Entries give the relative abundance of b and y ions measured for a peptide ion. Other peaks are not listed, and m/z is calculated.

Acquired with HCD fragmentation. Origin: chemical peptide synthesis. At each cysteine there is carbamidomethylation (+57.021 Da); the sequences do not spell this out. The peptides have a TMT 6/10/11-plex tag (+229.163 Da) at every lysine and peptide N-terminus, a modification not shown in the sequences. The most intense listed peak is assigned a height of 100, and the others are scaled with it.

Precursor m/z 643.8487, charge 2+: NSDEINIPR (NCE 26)
(546.2721, 100%) b3
(741.4254, 88%) y6
(1015.5258, 62%) b7
(902.4417, 59%) b6
(675.3147, 52%) b4
(612.3828, 41%) y5
(272.1717, 31%) y2
(344.2131, 21%) b1
(788.3987, 21%) b5
(943.4843, 20%) y8
(175.1190, 14%) y1
(856.4523, 10%) y7
(385.2558, 8%) y3
(431.2452, 7%) b2
(499.2987, 5%) y4

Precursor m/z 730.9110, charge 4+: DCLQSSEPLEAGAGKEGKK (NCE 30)
(624.7222, 100%) y12^3
(936.5797, 72%) y12^2
(766.9900, 49%) y9^2
(1049.4771, 44%) b7
(831.5113, 39%) y10^2
(746.3704, 24%) b4
(618.3119, 23%) b3
(505.2278, 19%) b2
(511.6624, 14%) y9^3
(888.0533, 14%) y11^2
(667.4421, 13%) y6^2
(833.4025, 13%) b5
(920.4345, 12%) b6
(554.6766, 10%) y10^3
(702.9607, 7%) y7^2
(395.7812, 6%) y3^2
(1044.6171, 6%) y14^2
(345.1971, 5%) b1
(487.9834, 5%) y8^3
(725.7578, 5%) y15^3
(376.2757, 4%) y1
(667.7365, 4%) y13^3
(1088.1331, 4%) y15^2
(592.3713, 3%) y11^3
(696.7471, 3%) y14^3
(790.5551, 3%) y3
(1001.1010, 3%) y13^2
(445.2972, 2%) y6^3
(460.3025, 2%) y4^2
(1259.6139, 2%) b9
(1388.6565, 2%) b10
(468.9762, 1%) y7^3

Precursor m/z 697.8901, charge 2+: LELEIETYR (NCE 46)
(714.4235, 100%) b4
(175.1190, 95%) y1
(472.2969, 72%) b2
(585.3809, 47%) b3
(343.2543, 46%) b1
(439.2299, 26%) y3
(338.1823, 20%) y2
(681.3566, 18%) y5
(827.5076, 16%) b5
(923.4833, 12%) y7
(956.5502, 9%) b6
(810.3992, 8%) y6
(1052.5259, 8%) y8
(568.2725, 6%) y4

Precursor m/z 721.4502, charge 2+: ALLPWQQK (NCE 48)
(301.2073, 100%) b1
(414.2914, 50%) b2
(527.3754, 14%) b3
(376.2757, 12%) y1
(504.3343, 6%) y2
(632.3929, 3%) y3
(818.4722, 3%) y4
(915.5250, 3%) y5